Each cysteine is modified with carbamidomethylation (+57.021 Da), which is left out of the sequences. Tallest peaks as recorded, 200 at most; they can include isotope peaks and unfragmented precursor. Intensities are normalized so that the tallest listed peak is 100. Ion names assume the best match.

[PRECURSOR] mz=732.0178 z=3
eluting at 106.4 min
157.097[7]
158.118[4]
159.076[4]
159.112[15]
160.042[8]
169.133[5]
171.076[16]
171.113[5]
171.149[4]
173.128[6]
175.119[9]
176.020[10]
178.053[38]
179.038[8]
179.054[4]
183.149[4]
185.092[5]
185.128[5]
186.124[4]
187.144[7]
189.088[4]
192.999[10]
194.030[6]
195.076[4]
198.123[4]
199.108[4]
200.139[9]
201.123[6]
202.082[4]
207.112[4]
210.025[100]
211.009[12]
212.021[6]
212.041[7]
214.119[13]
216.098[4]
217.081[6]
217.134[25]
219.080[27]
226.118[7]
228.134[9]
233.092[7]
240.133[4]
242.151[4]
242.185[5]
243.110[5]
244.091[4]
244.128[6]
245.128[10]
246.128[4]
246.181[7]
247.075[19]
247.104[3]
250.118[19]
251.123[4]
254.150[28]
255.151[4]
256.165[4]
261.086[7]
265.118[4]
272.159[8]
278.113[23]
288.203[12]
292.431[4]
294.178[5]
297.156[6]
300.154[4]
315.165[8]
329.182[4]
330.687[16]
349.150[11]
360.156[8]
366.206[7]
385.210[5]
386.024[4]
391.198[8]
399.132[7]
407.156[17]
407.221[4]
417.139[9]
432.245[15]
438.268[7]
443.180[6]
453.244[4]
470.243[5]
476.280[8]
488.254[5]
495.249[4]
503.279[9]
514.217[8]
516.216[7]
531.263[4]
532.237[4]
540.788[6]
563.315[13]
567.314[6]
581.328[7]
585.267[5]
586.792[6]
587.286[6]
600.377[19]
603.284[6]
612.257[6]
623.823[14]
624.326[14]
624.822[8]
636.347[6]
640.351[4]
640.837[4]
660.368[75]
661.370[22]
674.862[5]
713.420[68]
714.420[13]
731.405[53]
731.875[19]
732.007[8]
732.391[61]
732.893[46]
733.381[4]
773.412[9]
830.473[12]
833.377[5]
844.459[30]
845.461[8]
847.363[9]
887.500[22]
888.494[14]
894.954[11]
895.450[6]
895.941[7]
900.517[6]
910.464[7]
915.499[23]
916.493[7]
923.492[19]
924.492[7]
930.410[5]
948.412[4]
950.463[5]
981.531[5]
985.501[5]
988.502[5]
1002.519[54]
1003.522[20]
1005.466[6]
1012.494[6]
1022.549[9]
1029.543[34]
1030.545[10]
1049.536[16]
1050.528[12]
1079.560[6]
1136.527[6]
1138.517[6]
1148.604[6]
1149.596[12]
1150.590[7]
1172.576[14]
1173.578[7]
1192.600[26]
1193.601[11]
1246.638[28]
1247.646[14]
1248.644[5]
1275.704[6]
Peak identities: 175.119 -> y1 +R | 476.280 -> y4 +TTV | 563.315 -> y5 +S | 660.368 -> y6 +P | 330.687 -> y6++ | 366.206 -> y7++ +A | 830.473 -> y8 +V | 887.500 -> y9 +G | 1002.519 -> y10 +N[+0.9840] | 1149.596 -> y11 +F | 1246.638 -> y12 +P | 623.823 -> y12++ | 247.075 -> b2 +DM | 847.363 -> b8 | 948.412 -> b9 +T | 985.501 -> y10-NH3 | 417.139 -> b4-H2O | 516.216 -> b5-H2O | 930.410 -> b9-H2O | 219.080 -> a2 | 228.134 -> internal-GVA | 329.182 -> internal-TVQ | 360.156 -> internal-PFN[+0.9840] | 587.286 -> internal-PFN[+0.9840]GVA | 624.326 -> y12++ M+1 | 661.370 -> y6 M+1 | 1003.522 -> y10 M+1 | 1150.590 -> y11 M+1 | 1247.646 -> y12 M+1 | 1248.644 -> y12 M+2
Candidate: DMSTVQNATPFN[+0.9840]GVAPSTTVR
Estimated confidence: 99%
Formula: C92H148N26O34S
Calculated mass: 2193.0372 Da
Precursor error: -2.6 ppm
Intensity explained: 24%
Bonds covered: 12 of 20
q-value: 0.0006
Residues the ladder does not order: D1-M2, S3-A8, T18-V20

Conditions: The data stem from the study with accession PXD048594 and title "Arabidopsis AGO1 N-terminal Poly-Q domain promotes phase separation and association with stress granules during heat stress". This one is from Arabidopsis thaliana. The sample: material: seedlings, GFP immunoprecipitate. Enzyme used for proteolysis: trypsin. Instrument used: Q Exactive Plus.